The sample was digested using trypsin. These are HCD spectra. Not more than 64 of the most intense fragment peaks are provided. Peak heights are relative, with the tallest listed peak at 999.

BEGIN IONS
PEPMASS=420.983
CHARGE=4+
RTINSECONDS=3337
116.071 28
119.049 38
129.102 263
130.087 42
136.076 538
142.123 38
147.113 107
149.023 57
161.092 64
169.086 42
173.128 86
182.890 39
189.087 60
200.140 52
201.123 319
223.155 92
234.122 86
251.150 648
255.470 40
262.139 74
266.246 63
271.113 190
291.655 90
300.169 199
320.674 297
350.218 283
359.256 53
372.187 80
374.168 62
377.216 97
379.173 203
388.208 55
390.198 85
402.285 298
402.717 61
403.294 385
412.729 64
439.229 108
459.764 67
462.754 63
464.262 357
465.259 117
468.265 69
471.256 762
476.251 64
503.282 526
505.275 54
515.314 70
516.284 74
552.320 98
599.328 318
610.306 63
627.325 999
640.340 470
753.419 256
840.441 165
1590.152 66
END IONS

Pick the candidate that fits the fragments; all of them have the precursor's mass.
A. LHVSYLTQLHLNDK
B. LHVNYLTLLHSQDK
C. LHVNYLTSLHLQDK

Answer: C, LHVNYLTSLHLQDK.

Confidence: confident
What each peak is:
- b5, 627.325
- y8++, 471.256
- b2, 251.150
- immonium Y, 136.076
- y4, 503.282
- y5, 640.340
- b4, 464.262
- internal-SL, 201.123
- a5, 599.328
- y5++, 320.674
- b3, 350.218
- y1-H2O, 129.102
- y6, 753.419
- internal-TSLH, 439.229
- y1, 147.113
- y6++, 377.216
- a2, 223.155
- internal-SL-CO, 173.128
- y3, 390.198
- y3-H2O, 372.187
- y2, 262.139
- internal-TS-CO, 161.092
- internal-TS, 189.087
- y1-NH3, 130.087